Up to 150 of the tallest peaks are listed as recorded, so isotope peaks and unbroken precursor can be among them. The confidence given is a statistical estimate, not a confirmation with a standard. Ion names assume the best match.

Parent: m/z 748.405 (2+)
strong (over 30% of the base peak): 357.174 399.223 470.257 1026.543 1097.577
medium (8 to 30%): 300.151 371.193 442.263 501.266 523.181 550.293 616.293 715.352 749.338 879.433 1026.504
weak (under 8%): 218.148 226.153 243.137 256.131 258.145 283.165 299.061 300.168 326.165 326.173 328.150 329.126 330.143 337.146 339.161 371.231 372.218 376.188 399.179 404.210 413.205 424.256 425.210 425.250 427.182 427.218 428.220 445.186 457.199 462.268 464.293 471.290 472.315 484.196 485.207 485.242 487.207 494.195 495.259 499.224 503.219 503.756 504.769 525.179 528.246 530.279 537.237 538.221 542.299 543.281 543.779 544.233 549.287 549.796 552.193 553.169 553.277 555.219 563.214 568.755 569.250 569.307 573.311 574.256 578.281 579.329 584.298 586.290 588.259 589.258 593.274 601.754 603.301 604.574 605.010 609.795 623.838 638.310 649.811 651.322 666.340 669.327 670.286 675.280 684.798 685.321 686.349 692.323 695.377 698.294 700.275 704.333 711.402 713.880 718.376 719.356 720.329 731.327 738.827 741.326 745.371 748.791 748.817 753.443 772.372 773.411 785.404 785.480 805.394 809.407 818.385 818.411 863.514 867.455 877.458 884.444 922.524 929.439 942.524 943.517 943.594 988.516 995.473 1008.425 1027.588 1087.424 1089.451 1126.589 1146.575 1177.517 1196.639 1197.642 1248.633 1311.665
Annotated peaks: 218.148 y2 +AK | 404.210 y4 +AD | 501.266 y5 +P | 616.293 y6 +D | 715.352 y7 +V | 1026.543 y10 +PTI | 1097.577 y11 +A | 549.287 y11 2+ | 1196.639 y12 +V | 1311.665 y13 +D | 300.151 b3 +ALD | 399.223 b4 +V | 470.257 b5 +A | 504.769 y10-H2O 2+ | 442.263 a5 | 1197.642 y12 isotope
Peptide call: ALDVAPTIVDPADAK 99%
Mods: none | Elemental formula: C66H110N16O23 | Theoretical neutral mass: 1494.7930 Da | Share of listed intensity explained: 36% | Cleavages seen: 9 of 14 | From protein: Phospholipid-lipopolysaccharide ABC transporter (CCNA_00307, A0A0H3C504) | Location: 334-348 | Neutral mass: 1494.795 Da

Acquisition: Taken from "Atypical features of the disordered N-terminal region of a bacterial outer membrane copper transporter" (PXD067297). Sample species: Caulobacter vibrioides NA1000. Conditions of this sample: strain: NA1000; medium: PYE. The enzyme used for digestion was trypsin. The data come from timsTOF Pro.